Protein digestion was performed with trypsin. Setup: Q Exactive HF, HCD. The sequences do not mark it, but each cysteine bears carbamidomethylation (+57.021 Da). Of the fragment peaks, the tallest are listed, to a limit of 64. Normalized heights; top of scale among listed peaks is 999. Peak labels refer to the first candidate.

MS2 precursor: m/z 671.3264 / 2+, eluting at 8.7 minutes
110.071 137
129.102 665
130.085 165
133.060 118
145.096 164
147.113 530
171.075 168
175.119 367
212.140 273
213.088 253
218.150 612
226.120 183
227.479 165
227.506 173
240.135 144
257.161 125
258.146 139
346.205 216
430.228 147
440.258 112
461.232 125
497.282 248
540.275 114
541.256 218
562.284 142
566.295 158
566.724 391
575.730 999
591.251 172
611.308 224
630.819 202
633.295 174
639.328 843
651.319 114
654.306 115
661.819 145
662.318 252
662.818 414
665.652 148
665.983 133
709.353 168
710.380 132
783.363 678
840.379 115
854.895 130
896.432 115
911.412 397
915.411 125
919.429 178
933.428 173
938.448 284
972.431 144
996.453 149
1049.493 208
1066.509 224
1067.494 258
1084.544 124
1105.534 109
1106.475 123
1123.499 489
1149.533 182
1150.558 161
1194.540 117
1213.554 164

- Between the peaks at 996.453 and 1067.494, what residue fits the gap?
  The peaks are 71.041 apart, matching alanine (A) with residue mass 71.037.

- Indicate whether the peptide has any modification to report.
  Yes, as follows: oxidation on M2.

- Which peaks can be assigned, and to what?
  129.102 y1-H2O, 130.085 y1-NH3, 147.113 y1, 212.140 b2-CH4SO, 257.161 y2-H2O, 258.146 y2-NH3, 346.205 y3, 461.232 y4, 562.284 y5, 633.295 b5, 639.328 precursor-CH4SO^2, 662.318 precursor-H2O^2, 662.818 precursor-NH3^2, 709.353 y6, 938.448 y8, 996.453 b8, 1049.493 y9-NH3, 1066.509 y9, 1067.494 b9, 1213.554 y10

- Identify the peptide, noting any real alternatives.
  KM[Oxidation]QTQFTDAQK, 99%